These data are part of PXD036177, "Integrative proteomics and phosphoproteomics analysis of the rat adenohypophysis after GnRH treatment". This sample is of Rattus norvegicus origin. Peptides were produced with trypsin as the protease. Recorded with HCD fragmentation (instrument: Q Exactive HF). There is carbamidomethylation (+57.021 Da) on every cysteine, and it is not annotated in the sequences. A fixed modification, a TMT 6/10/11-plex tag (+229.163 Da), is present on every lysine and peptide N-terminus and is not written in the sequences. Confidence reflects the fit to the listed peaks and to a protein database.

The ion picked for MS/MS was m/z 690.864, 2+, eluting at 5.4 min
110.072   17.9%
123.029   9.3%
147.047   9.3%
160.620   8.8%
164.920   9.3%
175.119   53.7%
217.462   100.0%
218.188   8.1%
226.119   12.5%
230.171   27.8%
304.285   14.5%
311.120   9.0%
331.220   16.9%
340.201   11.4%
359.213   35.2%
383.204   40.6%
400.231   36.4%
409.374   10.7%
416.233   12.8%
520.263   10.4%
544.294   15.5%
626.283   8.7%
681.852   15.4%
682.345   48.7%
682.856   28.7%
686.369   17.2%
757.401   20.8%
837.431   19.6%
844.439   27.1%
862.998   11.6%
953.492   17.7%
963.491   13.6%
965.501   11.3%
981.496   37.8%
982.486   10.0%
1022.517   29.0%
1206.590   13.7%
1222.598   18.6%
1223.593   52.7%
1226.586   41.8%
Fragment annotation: {"y1 +R": 175.12, "y3 +PQ": 400.23, "y8": 837.43, "y9 +Q": 965.50, "y10 +G": 1022.52, "b1 +E": 359.21, "b2 +G": 416.23, "b3 +Q": 544.29, "b5 +AA": 686.37, "b6 +A": 757.40, "b7 +S": 844.44, "b8 +H": 981.50, "b10 +PQ": 1206.59, "y3-NH3": 383.20, "y4-NH3": 520.26, "b8-H2O": 963.49, "a1": 331.22, "prec-H2O 2+": 681.85, "prec-NH3 2+": 682.35, "PQ internal": 226.12, "immonium H": 110.07, "intact tag": 230.17}
Proposed sequence: EGQAAASHPQR (very strong, 99%)
Molecular formula: C54[13C]4H94N19[15N]O19
Theoretical neutral mass: 1379.7109 Da
Cleavages seen: 8 of 10
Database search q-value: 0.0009
Neutral mass: 1379.713 Da